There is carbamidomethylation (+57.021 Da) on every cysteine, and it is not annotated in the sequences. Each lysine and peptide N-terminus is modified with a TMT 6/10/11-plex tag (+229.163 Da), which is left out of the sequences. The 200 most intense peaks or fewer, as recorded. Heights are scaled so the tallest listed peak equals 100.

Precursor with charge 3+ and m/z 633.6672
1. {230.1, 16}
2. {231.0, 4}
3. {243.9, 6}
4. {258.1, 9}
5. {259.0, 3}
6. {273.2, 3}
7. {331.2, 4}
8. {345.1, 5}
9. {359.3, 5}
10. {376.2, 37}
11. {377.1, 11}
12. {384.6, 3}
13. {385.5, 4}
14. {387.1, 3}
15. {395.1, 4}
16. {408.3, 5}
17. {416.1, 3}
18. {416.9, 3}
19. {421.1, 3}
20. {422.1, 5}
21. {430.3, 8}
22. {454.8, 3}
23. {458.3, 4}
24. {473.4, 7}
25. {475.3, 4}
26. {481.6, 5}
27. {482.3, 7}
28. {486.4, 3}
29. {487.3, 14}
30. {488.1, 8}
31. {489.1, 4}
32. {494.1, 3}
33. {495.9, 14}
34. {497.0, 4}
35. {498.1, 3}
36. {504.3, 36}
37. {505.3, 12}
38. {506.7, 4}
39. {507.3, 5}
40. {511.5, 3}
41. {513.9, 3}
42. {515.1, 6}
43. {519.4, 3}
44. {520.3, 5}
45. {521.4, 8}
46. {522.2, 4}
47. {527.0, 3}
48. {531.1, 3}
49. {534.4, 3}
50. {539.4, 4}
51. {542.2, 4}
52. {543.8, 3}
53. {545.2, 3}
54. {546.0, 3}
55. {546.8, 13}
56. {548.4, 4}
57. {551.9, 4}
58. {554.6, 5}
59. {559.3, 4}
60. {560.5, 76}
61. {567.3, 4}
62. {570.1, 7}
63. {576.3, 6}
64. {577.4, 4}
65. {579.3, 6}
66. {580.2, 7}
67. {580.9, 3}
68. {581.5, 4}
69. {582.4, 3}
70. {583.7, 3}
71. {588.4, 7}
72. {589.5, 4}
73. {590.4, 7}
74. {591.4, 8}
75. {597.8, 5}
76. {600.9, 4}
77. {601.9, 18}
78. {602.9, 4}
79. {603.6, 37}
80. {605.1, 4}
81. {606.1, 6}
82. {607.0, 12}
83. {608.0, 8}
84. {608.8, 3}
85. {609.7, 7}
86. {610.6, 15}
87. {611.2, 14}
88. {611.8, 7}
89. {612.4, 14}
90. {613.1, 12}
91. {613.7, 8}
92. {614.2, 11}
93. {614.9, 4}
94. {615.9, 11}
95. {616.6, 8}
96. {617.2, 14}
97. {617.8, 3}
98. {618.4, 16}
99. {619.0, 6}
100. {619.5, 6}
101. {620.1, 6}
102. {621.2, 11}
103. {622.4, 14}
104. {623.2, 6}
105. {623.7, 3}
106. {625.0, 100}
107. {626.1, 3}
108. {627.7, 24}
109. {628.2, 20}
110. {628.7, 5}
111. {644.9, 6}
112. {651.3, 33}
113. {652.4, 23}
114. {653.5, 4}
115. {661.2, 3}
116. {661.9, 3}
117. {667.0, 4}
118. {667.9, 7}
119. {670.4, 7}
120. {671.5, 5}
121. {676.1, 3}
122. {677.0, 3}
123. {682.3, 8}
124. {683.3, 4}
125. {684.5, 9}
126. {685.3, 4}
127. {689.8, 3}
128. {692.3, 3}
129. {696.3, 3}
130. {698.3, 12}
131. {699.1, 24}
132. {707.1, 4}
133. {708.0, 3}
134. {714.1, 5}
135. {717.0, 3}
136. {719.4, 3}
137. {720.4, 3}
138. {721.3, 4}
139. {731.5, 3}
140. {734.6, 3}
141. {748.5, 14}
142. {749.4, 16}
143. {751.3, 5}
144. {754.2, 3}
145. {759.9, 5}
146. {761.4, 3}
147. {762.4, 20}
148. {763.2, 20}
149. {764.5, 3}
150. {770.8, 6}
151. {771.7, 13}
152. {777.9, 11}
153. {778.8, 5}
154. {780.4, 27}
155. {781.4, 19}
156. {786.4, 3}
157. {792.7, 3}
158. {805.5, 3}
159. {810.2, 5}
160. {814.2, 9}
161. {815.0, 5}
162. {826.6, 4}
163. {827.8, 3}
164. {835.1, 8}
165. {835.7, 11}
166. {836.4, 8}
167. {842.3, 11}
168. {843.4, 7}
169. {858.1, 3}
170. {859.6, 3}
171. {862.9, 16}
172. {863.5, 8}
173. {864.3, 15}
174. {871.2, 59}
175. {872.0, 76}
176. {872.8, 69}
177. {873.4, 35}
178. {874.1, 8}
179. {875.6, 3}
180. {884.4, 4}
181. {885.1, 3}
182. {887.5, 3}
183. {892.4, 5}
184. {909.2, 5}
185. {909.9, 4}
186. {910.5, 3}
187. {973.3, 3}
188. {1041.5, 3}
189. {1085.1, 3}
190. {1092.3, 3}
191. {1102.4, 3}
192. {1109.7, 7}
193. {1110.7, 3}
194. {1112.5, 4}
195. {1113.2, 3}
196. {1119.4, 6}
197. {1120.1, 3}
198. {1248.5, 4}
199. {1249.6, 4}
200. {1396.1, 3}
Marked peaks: 258.1 b2 2+; 376.2 y1; 377.1 y1 13C; 430.3 b5 2+; 487.3 a2 or y2-NH3; 495.9 b6 2+; 504.3 y2; 505.3 y2 13C; 560.5 b7 2+; 611.2 b3-NH3; 615.9 b8-H2O 2+; 625.0 b8 2+; 651.3 y3; 682.3 b4-NH3; 683.3 b4-NH3 13C; 698.3 b9 2+; 762.4 b10 2+ or y4-H2O; 780.4 y4; 842.3 b5-NH3; 843.4 b5-NH3 13C; 1119.4 b7; 1248.5 b8; 1249.6 b8 13C
Proposed peptide: ERLACMEEFQK (firm, 99%)
Modifications: only the fixed ones
Elemental formula: C76[13C]8H137N19[15N]2O24S2
Theoretical neutral mass: 1897.9796 Da
Mass error: +0.1 ppm
Explained intensity: 27%
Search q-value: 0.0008
Protein: Cytoskeleton-associated protein 5 (Ckap5, A2AGT5)
Taxon: Mus musculus

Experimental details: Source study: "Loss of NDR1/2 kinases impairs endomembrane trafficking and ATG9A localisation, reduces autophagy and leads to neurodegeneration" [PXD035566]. The sample was taken from Mus musculus. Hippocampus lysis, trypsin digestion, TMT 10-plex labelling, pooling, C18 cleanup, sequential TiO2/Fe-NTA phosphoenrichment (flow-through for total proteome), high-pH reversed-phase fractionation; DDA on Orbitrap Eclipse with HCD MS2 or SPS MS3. Recorded for this sample: strain: C57BL/6J background; material: hippocampus; time: postnatal day 20; extract: total proteome (phospho-enrichment flow-through), high-pH reversed-phase fraction; tmt mix: 5 control and 5 Ndr1/2 double knockout hippocampi; fraction: high-pH fraction 4. Digestion enzyme: trypsin. Instrument: Orbitrap Eclipse, CID. Low-resolution MS/MS; allow 0.5 m/z on fragment masses.